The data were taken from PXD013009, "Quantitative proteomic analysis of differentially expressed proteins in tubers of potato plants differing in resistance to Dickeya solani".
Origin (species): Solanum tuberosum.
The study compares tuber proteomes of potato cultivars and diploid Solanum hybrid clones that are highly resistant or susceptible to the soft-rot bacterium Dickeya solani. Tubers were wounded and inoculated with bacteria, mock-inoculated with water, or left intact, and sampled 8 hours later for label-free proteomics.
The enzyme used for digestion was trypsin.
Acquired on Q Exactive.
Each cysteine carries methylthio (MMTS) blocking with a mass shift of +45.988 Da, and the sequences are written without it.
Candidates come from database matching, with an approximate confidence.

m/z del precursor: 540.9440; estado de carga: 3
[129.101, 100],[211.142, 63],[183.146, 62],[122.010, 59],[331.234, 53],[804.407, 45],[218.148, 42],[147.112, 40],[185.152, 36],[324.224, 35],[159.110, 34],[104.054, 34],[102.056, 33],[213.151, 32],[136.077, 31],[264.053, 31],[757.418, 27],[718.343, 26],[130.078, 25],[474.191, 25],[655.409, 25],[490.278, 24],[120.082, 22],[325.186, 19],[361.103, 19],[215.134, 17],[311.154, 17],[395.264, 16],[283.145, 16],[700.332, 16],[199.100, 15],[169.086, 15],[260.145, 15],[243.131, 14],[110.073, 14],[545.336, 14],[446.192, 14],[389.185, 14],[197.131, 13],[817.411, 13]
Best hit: MKELESVCNPIIAK, confident
Mods: only the fixed ones
Chemical formula: C69H121N17O21S3
Monoisotopic mass: 1619.8085 Da
Precursor error: +1.0 ppm
Neutral mass: 1619.810 Da
Ion assignments:
* 102.056 = Imm-E
* 104.054 = Imm-M
* 129.101 = y1-H2O
* 147.112 = y1
* 218.148 = y2
* 260.145 = b2
* 325.186 = internal NPI
* 331.234 = y3
* 389.185 = b3
* 395.264 = internal PIIA
* 655.409 = y6
* 700.332 = b6-H2O
* 718.343 = b6
* 804.407 = y7
* 817.411 = b7